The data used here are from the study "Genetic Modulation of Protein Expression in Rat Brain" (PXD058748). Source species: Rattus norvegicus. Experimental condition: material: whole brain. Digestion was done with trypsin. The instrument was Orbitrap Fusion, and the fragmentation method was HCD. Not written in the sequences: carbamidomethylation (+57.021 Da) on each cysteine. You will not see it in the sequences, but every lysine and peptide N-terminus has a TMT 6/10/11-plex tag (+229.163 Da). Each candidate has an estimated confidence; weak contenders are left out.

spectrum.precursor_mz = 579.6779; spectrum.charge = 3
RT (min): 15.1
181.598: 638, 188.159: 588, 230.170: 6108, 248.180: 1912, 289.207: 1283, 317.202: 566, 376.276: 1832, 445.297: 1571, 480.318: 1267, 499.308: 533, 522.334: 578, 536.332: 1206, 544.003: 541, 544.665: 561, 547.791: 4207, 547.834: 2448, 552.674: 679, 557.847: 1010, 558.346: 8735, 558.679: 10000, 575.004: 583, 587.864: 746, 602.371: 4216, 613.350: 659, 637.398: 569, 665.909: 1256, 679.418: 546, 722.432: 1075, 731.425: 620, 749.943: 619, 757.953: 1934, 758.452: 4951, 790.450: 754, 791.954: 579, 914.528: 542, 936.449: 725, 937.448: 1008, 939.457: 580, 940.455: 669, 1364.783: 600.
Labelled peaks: intact tag at 230.17, a1+ at 289.21, b1+ at 317.20, y1+ at 376.28, y4++ at 480.32, b3-CH4SO+ at 499.31, y5-NH3++ at 522.33, p-CH4SO+++ at 558.35, p-CH4SO+++ isotope at 558.68, y6++ at 587.86, y3+ at 602.37, b4-CH4SO+ at 613.35, y7++ at 637.40
Likeliest peptide: SM(ox)VNTKPEK, 99%
Modified residues: oxidation on M2; Calculated mass: 1736.0111 Da; Matched intensity: 53%; Protein: Hsp90 co-chaperone Cdc37 (Cdc37, Q63692); Residues: 128-136; Measured neutral mass: 1736.012 Da